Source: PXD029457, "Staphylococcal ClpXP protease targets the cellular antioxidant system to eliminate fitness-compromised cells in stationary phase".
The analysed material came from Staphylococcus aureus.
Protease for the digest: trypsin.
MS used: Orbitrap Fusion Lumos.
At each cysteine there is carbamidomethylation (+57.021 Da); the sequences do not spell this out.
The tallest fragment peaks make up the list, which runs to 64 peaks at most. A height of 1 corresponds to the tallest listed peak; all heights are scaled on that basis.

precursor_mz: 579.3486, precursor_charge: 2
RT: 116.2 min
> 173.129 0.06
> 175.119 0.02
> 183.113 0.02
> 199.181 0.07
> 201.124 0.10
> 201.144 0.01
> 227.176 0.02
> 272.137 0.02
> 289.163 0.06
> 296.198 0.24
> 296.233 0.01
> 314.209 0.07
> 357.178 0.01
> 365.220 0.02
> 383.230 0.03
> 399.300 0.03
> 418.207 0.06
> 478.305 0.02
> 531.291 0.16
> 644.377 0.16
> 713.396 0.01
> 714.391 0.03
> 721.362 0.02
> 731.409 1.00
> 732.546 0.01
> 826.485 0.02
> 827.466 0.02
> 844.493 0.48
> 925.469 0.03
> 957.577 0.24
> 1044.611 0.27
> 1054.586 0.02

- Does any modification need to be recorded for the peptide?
  No, none to report.

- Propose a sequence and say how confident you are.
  {"LSLISLLENR": "very high"}

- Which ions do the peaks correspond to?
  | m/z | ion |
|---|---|
| 175.12 | y1 |
| 289.16 | y2 |
| 418.21 | y3 |
| 531.29 | y4 |
| 644.38 | y5 |
| 731.41 | y6 |
| 844.49 | y7 |
| 957.58 | y8 |
| 1044.61 | y9 |
| 201.12 | b2 |
| 314.21 | b3 |
| 272.14 | y2-NH3 |
| 713.40 | y6-H2O |
| 826.49 | y7-H2O |
| 827.47 | y7-NH3 |
| 183.11 | b2-H2O |
| 296.20 | b3-H2O |
| 173.13 | a2 |
| 199.18 | internal LI-CO |
| 227.18 | internal LI |
| 357.18 | internal LEN |

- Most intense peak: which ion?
  For m/z 731.409, the assignment is y6: the last 6 residues (SLLENR), charge 1+.

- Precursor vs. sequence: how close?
  Calculated m/z 579.3481 implies an error of +0.9 ppm.

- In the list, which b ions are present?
  b2 and b3.

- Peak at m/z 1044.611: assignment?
  m/z 1044.611 is assigned as y9, that is, the last 9 residues (SLISLLENR), charge 1+.